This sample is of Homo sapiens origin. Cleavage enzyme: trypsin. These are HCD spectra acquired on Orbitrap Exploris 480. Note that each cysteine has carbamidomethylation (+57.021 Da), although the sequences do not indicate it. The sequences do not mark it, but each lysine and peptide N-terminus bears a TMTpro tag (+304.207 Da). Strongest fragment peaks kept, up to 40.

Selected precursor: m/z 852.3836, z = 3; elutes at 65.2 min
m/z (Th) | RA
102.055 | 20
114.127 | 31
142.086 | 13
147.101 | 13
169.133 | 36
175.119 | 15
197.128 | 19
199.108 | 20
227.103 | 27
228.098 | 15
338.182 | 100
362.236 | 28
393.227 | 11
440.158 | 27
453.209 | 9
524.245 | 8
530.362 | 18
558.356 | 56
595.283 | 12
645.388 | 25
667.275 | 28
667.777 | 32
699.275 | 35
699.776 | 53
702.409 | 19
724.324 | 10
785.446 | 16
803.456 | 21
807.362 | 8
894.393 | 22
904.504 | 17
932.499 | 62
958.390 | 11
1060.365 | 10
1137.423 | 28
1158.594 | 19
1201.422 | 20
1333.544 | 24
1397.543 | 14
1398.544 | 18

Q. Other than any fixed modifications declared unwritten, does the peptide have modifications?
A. Yes, modified as follows: phosphorylation on Y12 and oxidation on M14.

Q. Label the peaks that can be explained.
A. 102.055 imm E, 169.133 int. PV-CO, 175.119 y1, 197.128 int. PV, 199.108 int. EP-CO, 227.103 int. EP, 338.182 y2, 362.236 b1, 440.158 int. PVY[Phospho], 453.209 y3, 524.245 y4, 530.362 a3, 558.356 b3, 595.283 y5, 645.388 b4, 667.275 y11-CH4SO++, 667.777 y11-CH4SO++ isotope, 699.275 y11++, 699.776 y11++ isotope, 702.409 b5, 724.324 y6, 785.446 b6-H2O, 803.456 b6, 807.362 y7-CH4SO, 894.393 y8-CH4SO, 904.504 a7, 932.499 b7, 958.390 y8, 1137.423 y9-CH4SO, 1158.594 b9, 1201.422 y9, 1333.544 y11-CH4SO, 1397.543 y11, 1398.544 y11 isotope

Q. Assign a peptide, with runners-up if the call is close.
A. GPVSGTEPEPVY[Phospho]SM[Oxidation]EAADYR
Match confidence: 0.99
Alternatives: nothing close

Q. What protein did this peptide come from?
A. Src substrate cortactin (CTTN, Q14247), residues 435 to 454.

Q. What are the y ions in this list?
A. y1, y2, y3, y4, y5, y6, y8, y9 and y11.

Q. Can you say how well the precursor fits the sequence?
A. A theoretical m/z of 852.3826 puts the error at +1.2 ppm.

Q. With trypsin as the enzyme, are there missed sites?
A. It has none.